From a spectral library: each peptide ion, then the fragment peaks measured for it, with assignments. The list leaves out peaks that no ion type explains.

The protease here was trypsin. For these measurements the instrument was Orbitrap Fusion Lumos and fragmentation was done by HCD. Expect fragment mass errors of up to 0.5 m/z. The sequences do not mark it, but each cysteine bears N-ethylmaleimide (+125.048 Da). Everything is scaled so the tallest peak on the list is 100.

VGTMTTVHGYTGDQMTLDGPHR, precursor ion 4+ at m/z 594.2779
205.15 10 y3^2
233.64 27 y4^2
258.10 8 b3
398.27 16 y7^2
409.10 10 y3
466.13 40 y4
467.02 9 y4 13C
581.11 57 y5
582.17 8 y5 13C
585.20 22 y10^2
589.70 100 precursor-H2O^4
662.60 38 y18^3
694.12 49 y6
695.22 6 y6 13C
715.81 29 b14-H2O^2
724.62 11 b14^2
740.09 42 y20^3
758.94 94 y21^3
795.22 43 y7
796.32 9 y7 13C
842.94 16 y15^2
892.34 8 y16^2
926.23 21 y8
927.20 6 y8 13C
942.86 5 y17^2
993.22 5 y18^2
Probability: 0.99

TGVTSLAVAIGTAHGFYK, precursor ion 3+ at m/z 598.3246
159.08 37 b2
230.19 7 a3
258.12 18 b3
532.70 12 y10^2
617.64 19 y12^2
674.17 18 y13^2
718.33 17 y14^2
722.32 5 y6
768.28 100 y15^2
818.30 10 y16^2
846.40 14 y17^2
993.50 13 y9
1064.54 20 y10
Probability: 0.99